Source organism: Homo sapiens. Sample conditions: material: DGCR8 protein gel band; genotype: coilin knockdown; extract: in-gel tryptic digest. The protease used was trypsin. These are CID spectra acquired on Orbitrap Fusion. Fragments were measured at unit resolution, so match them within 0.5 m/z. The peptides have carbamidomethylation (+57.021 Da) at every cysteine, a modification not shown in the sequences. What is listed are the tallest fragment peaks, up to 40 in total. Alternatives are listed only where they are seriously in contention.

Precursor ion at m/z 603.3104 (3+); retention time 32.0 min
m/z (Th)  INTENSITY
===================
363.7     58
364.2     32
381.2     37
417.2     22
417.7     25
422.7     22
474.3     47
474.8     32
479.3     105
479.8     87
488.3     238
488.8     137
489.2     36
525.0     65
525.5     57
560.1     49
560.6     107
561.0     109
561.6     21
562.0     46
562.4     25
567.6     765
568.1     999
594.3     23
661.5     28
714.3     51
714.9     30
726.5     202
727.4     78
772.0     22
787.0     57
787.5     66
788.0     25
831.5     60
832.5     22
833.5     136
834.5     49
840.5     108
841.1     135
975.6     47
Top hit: KHDPPLSSIPCLH[Oxidation]YK (about even); or KHDPPLSSIP[Oxidation]CLHYK (about even)
Positional isomers that this scan does not fully resolve.
Protein match: Microprocessor complex subunit DGCR8 (DGCR8, Q8WYQ5)
Organism: Homo sapiens
Measured neutral mass: 1806.909 Da
Peak identities (first sequence):
ion	m/z
b3-NH3	364.2
b3	381.2
b9-H2O²⁺	479.3
b9²⁺	488.3
y9²⁺	561.0
y12²⁺	714.3
y13²⁺	772.0
y6	833.5
y6 isotope	834.5
y14²⁺	840.5
b9	975.6